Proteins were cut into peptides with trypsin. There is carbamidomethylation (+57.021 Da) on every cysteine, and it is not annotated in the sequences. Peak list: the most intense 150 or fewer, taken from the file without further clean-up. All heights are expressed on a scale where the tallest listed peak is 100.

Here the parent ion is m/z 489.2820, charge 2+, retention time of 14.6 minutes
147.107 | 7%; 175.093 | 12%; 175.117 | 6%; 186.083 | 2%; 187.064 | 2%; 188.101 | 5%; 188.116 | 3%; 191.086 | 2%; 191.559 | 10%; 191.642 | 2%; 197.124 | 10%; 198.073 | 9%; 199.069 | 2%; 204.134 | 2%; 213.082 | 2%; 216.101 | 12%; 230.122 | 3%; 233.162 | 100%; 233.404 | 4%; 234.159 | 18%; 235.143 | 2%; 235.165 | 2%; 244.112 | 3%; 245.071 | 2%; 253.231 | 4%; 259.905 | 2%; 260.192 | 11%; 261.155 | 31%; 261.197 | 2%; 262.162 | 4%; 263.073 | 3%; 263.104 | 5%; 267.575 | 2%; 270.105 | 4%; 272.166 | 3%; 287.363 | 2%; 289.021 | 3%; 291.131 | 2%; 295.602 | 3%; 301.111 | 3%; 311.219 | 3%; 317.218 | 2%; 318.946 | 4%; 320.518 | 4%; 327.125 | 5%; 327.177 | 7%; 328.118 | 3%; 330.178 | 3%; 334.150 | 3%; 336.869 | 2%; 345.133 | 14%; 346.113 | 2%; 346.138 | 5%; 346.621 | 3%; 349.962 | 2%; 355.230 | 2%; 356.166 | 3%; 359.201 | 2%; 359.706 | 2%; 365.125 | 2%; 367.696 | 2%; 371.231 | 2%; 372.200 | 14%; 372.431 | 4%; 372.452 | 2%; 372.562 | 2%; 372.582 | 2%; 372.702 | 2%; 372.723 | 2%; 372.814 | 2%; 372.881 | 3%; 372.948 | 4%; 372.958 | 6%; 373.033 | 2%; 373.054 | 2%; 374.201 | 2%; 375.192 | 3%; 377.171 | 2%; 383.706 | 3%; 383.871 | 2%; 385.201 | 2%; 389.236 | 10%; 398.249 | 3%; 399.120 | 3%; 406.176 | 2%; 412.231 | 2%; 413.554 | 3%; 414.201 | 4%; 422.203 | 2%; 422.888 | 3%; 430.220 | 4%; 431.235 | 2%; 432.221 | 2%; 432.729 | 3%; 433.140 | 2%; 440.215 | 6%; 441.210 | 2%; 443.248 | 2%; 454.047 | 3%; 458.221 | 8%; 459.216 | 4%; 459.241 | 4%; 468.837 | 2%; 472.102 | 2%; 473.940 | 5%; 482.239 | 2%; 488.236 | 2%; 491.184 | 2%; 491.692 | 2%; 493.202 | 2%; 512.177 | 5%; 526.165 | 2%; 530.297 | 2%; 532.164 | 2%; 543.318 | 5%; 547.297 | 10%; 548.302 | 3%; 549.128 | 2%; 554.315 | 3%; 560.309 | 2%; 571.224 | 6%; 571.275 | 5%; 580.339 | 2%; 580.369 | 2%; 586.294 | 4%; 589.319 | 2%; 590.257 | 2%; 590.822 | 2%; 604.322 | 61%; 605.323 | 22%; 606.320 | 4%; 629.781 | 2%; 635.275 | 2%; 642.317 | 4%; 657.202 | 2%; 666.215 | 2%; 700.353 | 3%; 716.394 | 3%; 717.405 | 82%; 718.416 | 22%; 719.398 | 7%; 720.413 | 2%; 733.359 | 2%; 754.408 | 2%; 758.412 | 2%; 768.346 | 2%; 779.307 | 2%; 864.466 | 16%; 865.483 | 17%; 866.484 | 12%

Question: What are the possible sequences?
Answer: IFIGGTELK (confidence 99%)

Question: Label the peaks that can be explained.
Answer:
y1 147.107
a2 233.162
y2 260.192
b2 261.155
y2 13C 261.197
b2 13C 262.162
int GGTE 345.133
int GGTE 13C 346.138
y7²⁺ 359.201
y7²⁺ 13C 359.706
y3-H2O 371.231
y3-NH3 372.200
int FIGG 375.192
y3 389.236
y8²⁺ 432.729
y5 547.297
y5 13C 548.302
y6-H2O 586.294
b6 589.319
y6 604.322
y6 13C 605.323
y6 13C2 606.320
b7-H2O 700.353
y7 717.405
y7 13C 718.416
y8 864.466
y8 13C 865.483
y8 13C2 866.484